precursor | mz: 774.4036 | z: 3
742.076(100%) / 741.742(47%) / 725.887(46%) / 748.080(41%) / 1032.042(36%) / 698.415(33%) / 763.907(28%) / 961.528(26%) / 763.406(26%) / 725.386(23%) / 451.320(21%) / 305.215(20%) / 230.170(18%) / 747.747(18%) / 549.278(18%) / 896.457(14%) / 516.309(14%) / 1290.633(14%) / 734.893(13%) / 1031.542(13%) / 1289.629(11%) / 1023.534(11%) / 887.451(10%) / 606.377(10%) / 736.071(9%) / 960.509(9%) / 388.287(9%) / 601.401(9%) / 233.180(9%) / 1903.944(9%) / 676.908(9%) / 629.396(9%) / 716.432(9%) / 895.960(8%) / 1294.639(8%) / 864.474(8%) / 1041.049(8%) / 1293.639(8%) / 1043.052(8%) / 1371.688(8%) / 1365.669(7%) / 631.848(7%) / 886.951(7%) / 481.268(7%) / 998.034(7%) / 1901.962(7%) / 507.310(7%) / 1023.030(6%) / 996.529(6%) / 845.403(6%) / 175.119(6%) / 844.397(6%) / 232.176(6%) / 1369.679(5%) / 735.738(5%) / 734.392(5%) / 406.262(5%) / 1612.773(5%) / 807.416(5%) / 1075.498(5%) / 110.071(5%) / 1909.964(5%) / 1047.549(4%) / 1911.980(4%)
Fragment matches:
742.076: precursor-H3PO4+++ iso1
741.742: precursor-H3PO4+++
698.415: b4-H3PO4
763.907: y12++ iso1
961.528: y7
763.406: y12++
451.320: y1
305.215: cleaved tag
516.309: b2
887.451: b15-H3PO4++ iso1
601.401: a3
629.396: b3
864.474: y6
631.848: b9-H3PO4++
886.951: b15-H3PO4++
481.268: y7++
110.071: imm. H
Best candidate: [TMTpro]-PNIS[Phospho]PSHSRPPGGSDK[TMTpro]
Reliability: good, 85%
Lower-ranked matches: nothing close
Elemental formula: C84[13C]14H160N25[15N]4O33P; Calculated monoisotopic mass: 2320.1822 Da; Cleavages seen: 6 of 15; From protein: Mediator of RNA polymerase II transcription subunit 1 (MED1, Q15648); Residues: 1189-1204; Organism: Homo sapiens

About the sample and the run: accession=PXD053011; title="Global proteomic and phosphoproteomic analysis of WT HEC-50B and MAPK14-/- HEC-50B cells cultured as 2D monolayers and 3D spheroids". In terms of species, the sample is from Homo sapiens. Sample details: strain: HEC-50B; material: cells; time: 12 days culture; extract: phosphopeptides (Fe-NTA enrichment); mixed conditions: wild type and MAPK14 knockout, 2D monolayer and 3D spheroid; fraction: 4. The proteins underwent trypsin digestion. Instrument: Orbitrap Exploris 480, HCD.